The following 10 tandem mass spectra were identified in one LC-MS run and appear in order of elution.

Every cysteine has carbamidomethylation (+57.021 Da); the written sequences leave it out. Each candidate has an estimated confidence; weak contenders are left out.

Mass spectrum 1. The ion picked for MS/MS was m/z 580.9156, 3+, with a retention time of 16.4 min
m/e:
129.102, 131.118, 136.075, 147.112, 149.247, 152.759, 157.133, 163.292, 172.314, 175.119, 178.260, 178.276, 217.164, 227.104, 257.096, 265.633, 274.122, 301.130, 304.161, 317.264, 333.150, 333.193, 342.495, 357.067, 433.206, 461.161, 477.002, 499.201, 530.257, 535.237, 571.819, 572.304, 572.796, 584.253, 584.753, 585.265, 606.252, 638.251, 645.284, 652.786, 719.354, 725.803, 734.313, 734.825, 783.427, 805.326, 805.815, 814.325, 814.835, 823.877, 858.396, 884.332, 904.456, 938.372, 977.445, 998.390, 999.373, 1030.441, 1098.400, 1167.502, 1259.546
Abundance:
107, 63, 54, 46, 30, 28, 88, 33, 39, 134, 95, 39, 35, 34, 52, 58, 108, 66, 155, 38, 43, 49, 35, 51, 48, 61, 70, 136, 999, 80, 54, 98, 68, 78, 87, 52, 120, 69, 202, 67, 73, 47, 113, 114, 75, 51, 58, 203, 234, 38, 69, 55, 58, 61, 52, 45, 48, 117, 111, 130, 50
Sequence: ICYHHGDNVDPEER
Match probability: 99%
Calculated monoisotopic mass: 1739.7322 Da | Cleavages seen: 12 of 13 | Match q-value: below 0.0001 | Measured neutral mass: 1739.725 Da
Annotation: 136.075 (imm. Y); 175.119 (y1); 227.104 (internal PE); 265.633 (y4^2+); 274.122 (b2); 301.130 (internal YH); 304.161 (y2); 433.206 (y3); 461.161 (internal CYH); 499.201 (b8^2+); 530.257 (y4); 584.253 (y10^2+); 584.753 (y10^2+ 13C); 606.252 (b10^2+); 645.284 (y5); 652.786 (y11^2+); 725.803 (y12-17^2+); 734.313 (y12^2+); 805.326 (y13-18^2+); 805.815 (y13-17^2+); 814.325 (y13^2+); 858.396 (y7); 1030.441 (y9); 1167.502 (y10)

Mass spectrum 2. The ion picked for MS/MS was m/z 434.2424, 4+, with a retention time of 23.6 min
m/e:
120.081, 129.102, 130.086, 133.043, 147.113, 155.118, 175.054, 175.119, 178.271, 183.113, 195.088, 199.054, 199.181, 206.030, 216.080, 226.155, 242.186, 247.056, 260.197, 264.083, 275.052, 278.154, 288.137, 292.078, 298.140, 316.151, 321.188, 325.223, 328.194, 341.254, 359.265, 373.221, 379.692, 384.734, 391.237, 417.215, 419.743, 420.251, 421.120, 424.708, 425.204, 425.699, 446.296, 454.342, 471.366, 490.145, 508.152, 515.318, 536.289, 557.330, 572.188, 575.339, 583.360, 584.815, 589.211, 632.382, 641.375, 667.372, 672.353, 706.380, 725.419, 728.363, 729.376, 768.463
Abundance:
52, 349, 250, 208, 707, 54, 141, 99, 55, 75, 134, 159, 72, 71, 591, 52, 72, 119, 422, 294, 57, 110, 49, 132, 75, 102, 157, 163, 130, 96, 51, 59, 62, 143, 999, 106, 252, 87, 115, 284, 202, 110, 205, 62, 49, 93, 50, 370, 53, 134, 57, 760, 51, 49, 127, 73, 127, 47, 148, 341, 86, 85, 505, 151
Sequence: KLVLQNGAHEVFNHK
Match probability: 90%
Calculated monoisotopic mass: 1732.9373 Da | Cleavages seen: 5 of 14 | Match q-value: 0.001 | Measured neutral mass: 1732.940 Da
Annotation: 120.081 (imm. F); 129.102 (y1-18); 130.086 (y1-17); 147.113 (y1); 242.186 (b2); 321.188 (b9^3+); 341.254 (b3); 454.342 (b4)
Likely interfering peptide: CMESVIK, charge 2, m/z 433.71; its peaks: 260.197 (y2); 292.078 (b2); 359.265 (y3); 421.120 (b3); 446.296 (y4); 508.152 (b4); 575.339 (y5); 706.380 (y6)

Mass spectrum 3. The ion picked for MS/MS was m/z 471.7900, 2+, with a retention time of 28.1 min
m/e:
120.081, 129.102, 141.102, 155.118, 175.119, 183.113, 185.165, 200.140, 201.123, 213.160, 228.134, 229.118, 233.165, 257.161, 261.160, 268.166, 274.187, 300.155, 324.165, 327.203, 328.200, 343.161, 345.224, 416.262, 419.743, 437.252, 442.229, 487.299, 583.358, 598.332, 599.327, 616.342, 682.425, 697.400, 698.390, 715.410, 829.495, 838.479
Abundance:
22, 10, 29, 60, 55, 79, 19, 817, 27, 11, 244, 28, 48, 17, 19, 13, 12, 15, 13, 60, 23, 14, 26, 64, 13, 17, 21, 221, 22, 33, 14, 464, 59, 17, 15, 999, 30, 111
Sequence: LFVSHIVK
Match probability: 90%
Calculated monoisotopic mass: 941.5698 Da | Cleavages seen: 4 of 7 | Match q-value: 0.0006 | Measured neutral mass: 941.565 Da
Annotation: 120.081 (imm. F); 129.102 (y1-18); 233.165 (a2); 261.160 (b2); 583.358 (y5); 682.425 (y6); 697.400 (b6); 829.495 (y7)

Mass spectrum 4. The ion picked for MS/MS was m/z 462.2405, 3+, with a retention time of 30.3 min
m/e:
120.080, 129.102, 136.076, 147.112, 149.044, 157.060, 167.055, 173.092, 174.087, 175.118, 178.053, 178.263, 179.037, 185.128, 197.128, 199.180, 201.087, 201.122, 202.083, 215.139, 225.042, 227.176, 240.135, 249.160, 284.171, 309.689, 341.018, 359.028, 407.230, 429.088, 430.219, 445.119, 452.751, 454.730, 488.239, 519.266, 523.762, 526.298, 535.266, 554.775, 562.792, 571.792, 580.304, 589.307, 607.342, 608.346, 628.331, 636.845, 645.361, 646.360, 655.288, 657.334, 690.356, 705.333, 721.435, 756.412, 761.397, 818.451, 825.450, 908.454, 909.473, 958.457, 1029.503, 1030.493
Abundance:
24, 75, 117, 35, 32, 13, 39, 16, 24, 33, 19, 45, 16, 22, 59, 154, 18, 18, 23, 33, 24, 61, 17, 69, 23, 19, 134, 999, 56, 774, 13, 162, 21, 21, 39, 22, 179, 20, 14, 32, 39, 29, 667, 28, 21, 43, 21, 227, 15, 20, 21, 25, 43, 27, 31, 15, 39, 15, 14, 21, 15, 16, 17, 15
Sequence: ELEEKVMELHK
Match probability: 90%
Calculated monoisotopic mass: 1383.7068 Da | Cleavages seen: 7 of 10 | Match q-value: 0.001 | Measured neutral mass: 1383.700 Da
Annotation: 129.102 (y1-18); 147.112 (y1); 215.139 (a2); 284.171 (y2); 430.219 (b7^2+); 526.298 (y4); 562.792 (y9-18^2+); 571.792 (y9^2+); 628.331 (y10^2+); 657.334 (y5); 756.412 (y6)

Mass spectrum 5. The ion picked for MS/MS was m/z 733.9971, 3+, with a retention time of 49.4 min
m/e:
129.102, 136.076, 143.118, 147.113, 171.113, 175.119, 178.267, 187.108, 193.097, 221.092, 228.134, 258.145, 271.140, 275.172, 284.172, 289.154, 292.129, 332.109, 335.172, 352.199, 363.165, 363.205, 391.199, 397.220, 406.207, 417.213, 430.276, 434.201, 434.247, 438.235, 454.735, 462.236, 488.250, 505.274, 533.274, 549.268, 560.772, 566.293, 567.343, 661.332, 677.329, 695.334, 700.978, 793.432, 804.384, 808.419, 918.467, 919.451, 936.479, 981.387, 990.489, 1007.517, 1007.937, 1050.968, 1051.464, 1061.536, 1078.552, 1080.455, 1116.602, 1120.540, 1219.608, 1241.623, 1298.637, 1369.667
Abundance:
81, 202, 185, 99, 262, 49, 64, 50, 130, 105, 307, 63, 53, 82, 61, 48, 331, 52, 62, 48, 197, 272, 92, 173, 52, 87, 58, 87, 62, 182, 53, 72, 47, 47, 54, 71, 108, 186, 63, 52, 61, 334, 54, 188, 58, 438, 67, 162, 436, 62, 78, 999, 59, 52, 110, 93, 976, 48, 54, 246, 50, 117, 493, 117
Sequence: VSEDMCMKVPDDPEHLAAR
Match probability: 90%
Calculated monoisotopic mass: 2198.9759 Da | Cleavages seen: 9 of 18 | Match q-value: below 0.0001 | Measured neutral mass: 2198.969 Da
Annotation: 175.119 (y1); 187.108 (b2); 284.172 (y5^2+); 397.220 (y7^2+); 430.276 (y4); 454.735 (y8^2+); 560.772 (y10^2+); 700.978 (y18^3+); 793.432 (y7); 981.387 (b8); 1050.968 (y18^2+); 1051.464 (y18^2+ 13C); 1080.455 (b9); 1120.540 (y10); 1219.608 (y11)
Likely interfering peptide: VAGYAAQLEQYQK, charge 2, m/z 734.88; its peaks: 147.113 (y1); 171.113 (b2); 228.134 (b3); 275.172 (y2); 391.199 (b4); 438.235 (y3); 462.236 (b5); 533.274 (b6); 566.293 (y4); 661.332 (b7); 695.334 (y5); 808.419 (y6); 936.479 (y7); 1007.517 (y8); 1078.552 (y9); 1241.623 (y10); 1298.637 (y11)

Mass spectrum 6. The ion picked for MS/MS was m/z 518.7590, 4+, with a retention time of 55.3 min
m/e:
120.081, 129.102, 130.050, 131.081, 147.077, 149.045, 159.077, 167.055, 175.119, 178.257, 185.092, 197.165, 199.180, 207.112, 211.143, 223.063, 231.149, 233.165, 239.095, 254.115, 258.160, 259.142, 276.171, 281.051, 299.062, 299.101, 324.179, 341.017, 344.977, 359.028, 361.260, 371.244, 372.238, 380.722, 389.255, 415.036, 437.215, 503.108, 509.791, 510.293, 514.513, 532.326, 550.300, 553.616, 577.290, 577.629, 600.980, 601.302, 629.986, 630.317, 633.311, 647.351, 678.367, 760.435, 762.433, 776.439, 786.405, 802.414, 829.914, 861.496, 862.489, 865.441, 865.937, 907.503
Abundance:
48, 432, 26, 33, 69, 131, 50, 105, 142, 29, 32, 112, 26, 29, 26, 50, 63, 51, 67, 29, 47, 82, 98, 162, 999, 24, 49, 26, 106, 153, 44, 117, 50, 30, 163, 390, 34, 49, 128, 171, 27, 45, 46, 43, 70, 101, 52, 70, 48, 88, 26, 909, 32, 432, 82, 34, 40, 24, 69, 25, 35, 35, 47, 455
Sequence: (ac)-AASAASSEHFEKLHEIFR
Match probability: 90%
Calculated monoisotopic mass: 2071.0123 Da | Cleavages seen: 7 of 17 | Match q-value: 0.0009 | Measured neutral mass: 2071.007 Da
Annotation: 120.081 (imm. F); 175.119 (y1); 185.092 (b2); 254.115 (b3-18); 553.616 (y13^3+); 577.290 (y14^3+); 577.629 (y14^3+ 13C); 600.980 (y15^3+); 629.986 (y16^3+); 630.317 (y16^3+ 13C); 633.311 (b17^3+); 678.367 (y10^2+); 786.405 (y12^2+); 829.914 (y13^2+); 865.441 (y14^2+); 865.937 (y14^2+ 13C)
Likely interfering peptide: KFLPLFDR, charge 2, m/z 518.30; its peaks: 276.171 (b2); 389.255 (b3); 437.215 (y3); 550.300 (y4); 647.351 (y5); 760.435 (y6); 907.503 (y7)

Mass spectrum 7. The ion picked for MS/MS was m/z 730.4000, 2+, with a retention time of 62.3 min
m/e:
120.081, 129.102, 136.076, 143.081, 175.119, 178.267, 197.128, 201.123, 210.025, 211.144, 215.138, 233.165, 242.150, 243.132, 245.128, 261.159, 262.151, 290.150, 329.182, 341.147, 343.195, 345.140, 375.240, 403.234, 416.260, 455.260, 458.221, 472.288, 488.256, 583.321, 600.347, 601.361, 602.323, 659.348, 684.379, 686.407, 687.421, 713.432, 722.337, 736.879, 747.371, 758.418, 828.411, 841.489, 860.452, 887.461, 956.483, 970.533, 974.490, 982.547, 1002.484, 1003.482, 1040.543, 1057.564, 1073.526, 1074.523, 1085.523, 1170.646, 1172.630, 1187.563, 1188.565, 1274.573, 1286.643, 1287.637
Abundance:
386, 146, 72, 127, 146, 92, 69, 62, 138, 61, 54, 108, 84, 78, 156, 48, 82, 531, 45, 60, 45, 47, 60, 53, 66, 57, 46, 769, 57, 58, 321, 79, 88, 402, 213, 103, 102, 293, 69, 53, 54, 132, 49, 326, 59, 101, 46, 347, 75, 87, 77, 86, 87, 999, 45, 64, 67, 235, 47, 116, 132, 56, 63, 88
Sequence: AAFLSEQLQPLSR
Match probability: 99%
Calculated monoisotopic mass: 1458.7831 Da | Cleavages seen: 10 of 12 | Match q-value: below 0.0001 | Measured neutral mass: 1458.785 Da
Annotation: 120.081 (imm. F); 143.081 (b2); 175.119 (y1); 201.123 (internal LS); 211.144 (internal PL); 233.165 (internal FL-28); 242.150 (internal QL); 261.159 (internal FL); 262.151 (y2); 290.150 (b3); 345.140 (internal SEQ); 375.240 (a4); 403.234 (b4); 455.260 (y4-17); 458.221 (internal LSEQ); 472.288 (y4); 583.321 (y5-17); 600.347 (y5); 713.432 (y6); 747.371 (b7); 841.489 (y7); 860.452 (b8); 970.533 (y8); 1040.543 (y9-17); 1057.564 (y9); 1170.646 (y10)

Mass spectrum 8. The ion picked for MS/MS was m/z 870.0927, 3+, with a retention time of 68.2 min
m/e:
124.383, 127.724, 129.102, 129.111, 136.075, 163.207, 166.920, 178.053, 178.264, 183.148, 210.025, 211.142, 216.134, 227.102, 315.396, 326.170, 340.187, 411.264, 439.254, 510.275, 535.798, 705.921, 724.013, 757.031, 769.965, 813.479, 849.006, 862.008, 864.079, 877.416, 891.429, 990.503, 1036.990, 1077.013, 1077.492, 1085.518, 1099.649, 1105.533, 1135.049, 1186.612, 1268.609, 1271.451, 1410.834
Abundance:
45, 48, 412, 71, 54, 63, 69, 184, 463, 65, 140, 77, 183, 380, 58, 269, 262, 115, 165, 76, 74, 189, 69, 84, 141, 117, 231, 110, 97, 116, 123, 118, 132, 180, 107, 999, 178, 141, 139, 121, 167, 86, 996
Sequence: IPEVPGSFPSSNKYDLSDMNAIAR
Match probability: 90%
Calculated monoisotopic mass: 2607.2639 Da | Cleavages seen: 9 of 23 | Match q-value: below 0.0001 | Measured neutral mass: 2607.256 Da
Annotation: 136.075 (imm. Y); 183.148 (a2); 211.142 (b2); 326.170 (internal PEV); 340.187 (b3); 439.254 (b4); 757.031 (y21^3+); 877.416 (y8); 891.429 (y16^2+); 990.503 (y9); 1036.990 (y19^2+); 1077.013 (y20-17^2+); 1085.518 (y20^2+); 1105.533 (y10); 1135.049 (y21^2+); 1268.609 (y11)

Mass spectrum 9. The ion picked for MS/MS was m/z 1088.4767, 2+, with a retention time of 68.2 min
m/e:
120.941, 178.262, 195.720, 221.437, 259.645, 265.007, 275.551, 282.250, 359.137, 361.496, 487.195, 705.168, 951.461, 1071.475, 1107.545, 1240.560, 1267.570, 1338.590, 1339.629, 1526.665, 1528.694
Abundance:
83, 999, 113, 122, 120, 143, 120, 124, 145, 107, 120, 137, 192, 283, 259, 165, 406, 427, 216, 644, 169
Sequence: NGSYDIGMACGVESMTLSQR
Match probability: 90%
Calculated monoisotopic mass: 2174.9395 Da | Cleavages seen: 5 of 19 | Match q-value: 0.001 | Measured neutral mass: 2174.939 Da
Annotation: 951.461 (y8); 1107.545 (y10); 1267.570 (y11); 1338.590 (y12); 1526.665 (y14)

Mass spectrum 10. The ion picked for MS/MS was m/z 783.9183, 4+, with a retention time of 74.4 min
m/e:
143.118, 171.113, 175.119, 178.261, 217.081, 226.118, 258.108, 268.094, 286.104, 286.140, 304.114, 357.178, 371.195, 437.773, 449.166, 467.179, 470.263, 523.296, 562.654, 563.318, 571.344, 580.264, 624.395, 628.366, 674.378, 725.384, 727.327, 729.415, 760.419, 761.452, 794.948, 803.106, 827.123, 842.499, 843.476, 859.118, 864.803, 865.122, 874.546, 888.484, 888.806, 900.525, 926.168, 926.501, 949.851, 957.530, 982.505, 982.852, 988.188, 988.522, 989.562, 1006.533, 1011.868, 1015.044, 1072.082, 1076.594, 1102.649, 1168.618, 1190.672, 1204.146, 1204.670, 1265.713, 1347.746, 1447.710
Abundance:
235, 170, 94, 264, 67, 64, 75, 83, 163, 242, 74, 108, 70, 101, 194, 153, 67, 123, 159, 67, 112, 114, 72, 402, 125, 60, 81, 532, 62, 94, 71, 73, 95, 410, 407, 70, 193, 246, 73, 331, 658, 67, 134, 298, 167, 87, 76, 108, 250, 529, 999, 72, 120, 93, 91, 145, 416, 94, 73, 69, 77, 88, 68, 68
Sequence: VADALANAAGHLDDLPGALSALSDLHAHKLR
Match probability: 99%
Calculated monoisotopic mass: 3131.6476 Da | Cleavages seen: 20 of 30 | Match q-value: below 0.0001 | Measured neutral mass: 3131.644 Da
Annotation: 143.118 (a2); 171.113 (b2); 175.119 (y1); 226.118 (internal PGA); 258.108 (internal ADA); 286.140 (b3); 357.178 (b4); 371.195 (internal ADAL); 437.773 (y7^2+); 470.263 (b5); 562.654 (y16^3+); 624.395 (y5); 674.378 (y12^2+); 760.419 (y21^3+); 761.452 (y6); 794.948 (y15^2+); 803.106 (y23^3+); 843.476 (y16^2+); 864.803 (y25^3+); 874.546 (y7); 926.168 (y27^3+); 926.501 (y27^3+ 13C); 949.851 (y28^3+); 957.530 (y18^2+); 988.188 (y29^3+); 988.522 (y29^3+ 13C); 989.562 (y8); 1006.533 (y19-17^2+); 1011.868 (y30^3+); 1015.044 (y19^2+); 1076.594 (y9); 1168.618 (y22^2+); 1204.146 (y23^2+); 1347.746 (y12); 1447.710 (b15)

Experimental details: Sample source (organism): Mus musculus. Recorded for this sample: material: kidney; time: adult; extract: 80S ribosome (monosome) proteins. The protein sample was treated with trypsin for digestion. Setup: Orbitrap Fusion Lumos, HCD.